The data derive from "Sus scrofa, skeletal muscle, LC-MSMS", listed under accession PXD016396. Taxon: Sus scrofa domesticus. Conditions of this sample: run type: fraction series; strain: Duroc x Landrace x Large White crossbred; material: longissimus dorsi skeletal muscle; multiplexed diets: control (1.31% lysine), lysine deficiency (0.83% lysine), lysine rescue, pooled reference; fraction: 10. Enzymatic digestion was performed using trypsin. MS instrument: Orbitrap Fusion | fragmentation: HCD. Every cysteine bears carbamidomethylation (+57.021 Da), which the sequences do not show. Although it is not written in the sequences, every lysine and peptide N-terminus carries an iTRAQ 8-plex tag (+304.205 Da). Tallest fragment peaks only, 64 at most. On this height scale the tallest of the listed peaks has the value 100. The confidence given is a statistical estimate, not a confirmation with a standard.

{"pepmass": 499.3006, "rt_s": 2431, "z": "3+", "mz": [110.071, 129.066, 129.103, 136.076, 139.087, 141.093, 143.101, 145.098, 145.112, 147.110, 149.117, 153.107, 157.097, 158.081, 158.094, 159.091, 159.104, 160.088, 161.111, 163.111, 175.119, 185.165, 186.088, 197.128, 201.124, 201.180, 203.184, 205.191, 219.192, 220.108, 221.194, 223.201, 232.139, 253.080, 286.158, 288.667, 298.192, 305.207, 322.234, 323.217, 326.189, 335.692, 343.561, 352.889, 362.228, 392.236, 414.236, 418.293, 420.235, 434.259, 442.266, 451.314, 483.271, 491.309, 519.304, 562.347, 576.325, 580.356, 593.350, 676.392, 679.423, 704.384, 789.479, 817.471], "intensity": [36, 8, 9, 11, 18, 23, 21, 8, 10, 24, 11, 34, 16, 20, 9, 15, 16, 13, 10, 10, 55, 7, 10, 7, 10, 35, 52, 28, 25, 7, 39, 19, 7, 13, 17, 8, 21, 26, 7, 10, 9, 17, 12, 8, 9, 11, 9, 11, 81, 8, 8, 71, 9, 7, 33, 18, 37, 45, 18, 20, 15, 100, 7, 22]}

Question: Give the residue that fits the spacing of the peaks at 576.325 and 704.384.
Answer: For a gap of 128.059, the match is glutamine (Q), with residue mass 128.059.

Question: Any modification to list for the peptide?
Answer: No, none to report.

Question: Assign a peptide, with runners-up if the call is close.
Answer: DVGQLVEK, 0.99

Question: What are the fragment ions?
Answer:
- 420.24: b1
- 451.31: y1
- 491.31: a2
- 519.30: b2
- 562.35: y2-18
- 576.33: b3
- 580.36: y2
- 676.39: a4
- 679.42: y3
- 704.38: b4
- 817.47: b5

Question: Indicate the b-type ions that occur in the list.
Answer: b1, b2, b3, b4 and b5.